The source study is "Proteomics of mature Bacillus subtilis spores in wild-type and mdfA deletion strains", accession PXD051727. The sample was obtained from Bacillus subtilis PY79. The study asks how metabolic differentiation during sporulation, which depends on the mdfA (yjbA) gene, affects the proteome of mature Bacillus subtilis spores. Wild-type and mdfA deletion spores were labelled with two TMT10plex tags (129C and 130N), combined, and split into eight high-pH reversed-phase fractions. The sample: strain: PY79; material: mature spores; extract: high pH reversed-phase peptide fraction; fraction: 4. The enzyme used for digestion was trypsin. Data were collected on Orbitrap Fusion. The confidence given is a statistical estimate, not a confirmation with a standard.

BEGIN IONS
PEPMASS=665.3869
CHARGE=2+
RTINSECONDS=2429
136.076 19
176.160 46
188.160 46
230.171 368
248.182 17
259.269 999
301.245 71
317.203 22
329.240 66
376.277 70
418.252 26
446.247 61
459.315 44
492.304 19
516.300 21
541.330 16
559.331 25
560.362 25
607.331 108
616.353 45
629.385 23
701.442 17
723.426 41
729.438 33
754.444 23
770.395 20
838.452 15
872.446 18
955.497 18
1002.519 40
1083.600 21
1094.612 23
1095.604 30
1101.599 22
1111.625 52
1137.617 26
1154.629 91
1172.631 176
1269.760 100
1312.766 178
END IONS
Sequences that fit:
#1 [TMT6plex]-ATNILVEGQR 60%
Precursor neutral mass: 1328.759 Da
Peak labels:
230.171  tag ion
516.300  b3
629.385  b4